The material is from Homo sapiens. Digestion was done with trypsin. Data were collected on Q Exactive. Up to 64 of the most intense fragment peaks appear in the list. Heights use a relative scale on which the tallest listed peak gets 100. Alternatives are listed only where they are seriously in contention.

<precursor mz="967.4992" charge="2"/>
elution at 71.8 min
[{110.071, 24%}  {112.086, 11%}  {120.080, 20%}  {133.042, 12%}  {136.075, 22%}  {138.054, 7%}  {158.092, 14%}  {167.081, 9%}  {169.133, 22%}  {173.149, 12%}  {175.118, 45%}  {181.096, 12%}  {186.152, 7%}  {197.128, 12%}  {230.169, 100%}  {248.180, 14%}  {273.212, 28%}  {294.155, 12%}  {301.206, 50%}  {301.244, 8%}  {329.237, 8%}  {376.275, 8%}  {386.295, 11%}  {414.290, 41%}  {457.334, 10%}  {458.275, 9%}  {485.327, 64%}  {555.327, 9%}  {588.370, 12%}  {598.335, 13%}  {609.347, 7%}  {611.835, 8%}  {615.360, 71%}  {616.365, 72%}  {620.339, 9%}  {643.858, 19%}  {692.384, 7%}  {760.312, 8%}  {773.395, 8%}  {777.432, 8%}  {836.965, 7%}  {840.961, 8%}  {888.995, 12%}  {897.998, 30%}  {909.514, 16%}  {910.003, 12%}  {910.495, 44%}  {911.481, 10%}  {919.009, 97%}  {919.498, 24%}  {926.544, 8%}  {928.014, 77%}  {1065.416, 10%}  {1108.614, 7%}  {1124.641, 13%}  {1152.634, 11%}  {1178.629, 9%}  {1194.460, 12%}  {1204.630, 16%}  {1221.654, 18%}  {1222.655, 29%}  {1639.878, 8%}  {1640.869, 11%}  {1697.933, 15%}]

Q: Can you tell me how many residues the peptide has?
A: Residue count: 15.

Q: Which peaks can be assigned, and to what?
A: 112.09 (imm R-NH3), 120.08 (imm F), 158.09 (y1-NH3), 175.12 (y1), 230.17 (cleaved tag), 273.21 (a1), 301.21 (b1), 386.30 (a2), 414.29 (b2), 457.33 (a3), 485.33 (b3), 588.37 (a4), 598.34 (y5-NH3), 615.36 (y5), 616.37 (b4), 909.51 (b7-NH3), 926.54 (b7), 1124.64 (a9), 1152.63 (b9), 1221.65 (b10-H3PO4)

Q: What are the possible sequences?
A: [TMT6plex]-ALAMPGRPES[Phospho]PPVFR - 0.99

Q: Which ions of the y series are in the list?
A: y1 and y5.

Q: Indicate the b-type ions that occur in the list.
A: b1, b2, b3, b4, b7 and b9.

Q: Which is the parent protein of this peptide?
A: KN motif and ankyrin repeat domain-containing protein 2 (KANK2, Q63ZY3), residues 366 to 380.

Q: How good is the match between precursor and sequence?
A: m/z (calc) = 967.4997; error = -0.5 ppm.